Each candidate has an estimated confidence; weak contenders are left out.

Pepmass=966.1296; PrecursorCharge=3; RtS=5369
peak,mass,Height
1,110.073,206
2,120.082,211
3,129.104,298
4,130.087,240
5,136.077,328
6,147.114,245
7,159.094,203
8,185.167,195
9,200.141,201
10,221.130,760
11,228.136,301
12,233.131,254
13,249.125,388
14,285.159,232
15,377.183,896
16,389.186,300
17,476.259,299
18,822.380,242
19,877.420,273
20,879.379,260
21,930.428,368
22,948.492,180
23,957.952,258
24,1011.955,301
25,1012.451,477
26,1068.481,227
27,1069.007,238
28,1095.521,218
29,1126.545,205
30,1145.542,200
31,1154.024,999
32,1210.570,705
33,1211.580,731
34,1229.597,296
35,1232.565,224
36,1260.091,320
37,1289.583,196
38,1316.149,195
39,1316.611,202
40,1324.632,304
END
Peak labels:
  120.082 immonium F
  129.104 y1-H2O
  130.087 y1-NH3
  136.077 immonium Y
  147.114 y1
  221.130 a2
  228.136 internal GVA
  249.125 b2
  285.159 internal LGN
  377.183 b3
  476.259 b4
  1012.451 y19++
  1068.481 b19++
  1069.007 y20++
  1145.542 y22-H2O++
  1316.149 y25-NH3++
  1324.632 y25++
Putative peptide: TFQVLGNLYSEGDCTYLKCSVNGVASK (prob. 75%)
Observed mass: 2895.367 Da

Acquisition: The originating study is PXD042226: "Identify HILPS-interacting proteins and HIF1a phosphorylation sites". Biological source: Homo sapiens. Recorded for this sample: material: RNA pull-down eluate; treatment: bait: biotinylated sense HILPS RNA. Protein digestion was performed with trypsin. Which instrument and fragmentation? Q Exactive and HCD.